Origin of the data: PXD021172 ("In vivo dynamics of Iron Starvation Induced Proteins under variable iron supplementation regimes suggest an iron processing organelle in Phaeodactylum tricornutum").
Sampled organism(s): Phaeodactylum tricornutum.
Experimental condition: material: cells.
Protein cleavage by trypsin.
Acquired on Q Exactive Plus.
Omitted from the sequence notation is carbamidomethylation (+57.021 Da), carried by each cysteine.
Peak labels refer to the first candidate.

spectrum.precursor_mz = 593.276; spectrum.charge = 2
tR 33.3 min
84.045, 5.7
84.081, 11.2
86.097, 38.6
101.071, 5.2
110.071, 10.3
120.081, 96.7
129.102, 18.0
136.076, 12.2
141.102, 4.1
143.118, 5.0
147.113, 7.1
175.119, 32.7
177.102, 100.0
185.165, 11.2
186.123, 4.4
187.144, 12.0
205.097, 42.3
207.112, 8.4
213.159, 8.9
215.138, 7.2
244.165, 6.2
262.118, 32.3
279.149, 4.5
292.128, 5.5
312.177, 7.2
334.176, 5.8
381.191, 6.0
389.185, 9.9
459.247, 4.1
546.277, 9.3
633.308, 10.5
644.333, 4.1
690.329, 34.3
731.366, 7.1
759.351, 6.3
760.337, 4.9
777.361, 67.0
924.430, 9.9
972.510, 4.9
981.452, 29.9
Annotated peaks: 175.119 [y1]; 312.177 [y2]; 459.247 [y3]; 546.277 [y4]; 633.308 [y5]; 690.329 [y6]; 777.361 [y7]; 389.185 [y7++]; 924.430 [y8]; 981.452 [y9]; 205.097 [b2]; 262.118 [b3]; 759.351 [y7-H2O]; 760.337 [y7-NH3]; 177.102 [a2]; 292.128 [GFS internal]; 110.071 [imm(H)]; 120.081 [imm(F)]
Peptide call: GFGFSGSSFHR
Match probability: 99%
Other possibilities: none close
PTMs: none; Molecular formula: C54H72N16O15; Theoretical neutral mass: 1184.5363 Da; Share of listed intensity explained: 72%; Bonds covered: 9 of 10; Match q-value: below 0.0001; Species: Phaeodactylum tricornutum; Observed mass: 1184.537 Da; Residues the ladder does not order: G1-F2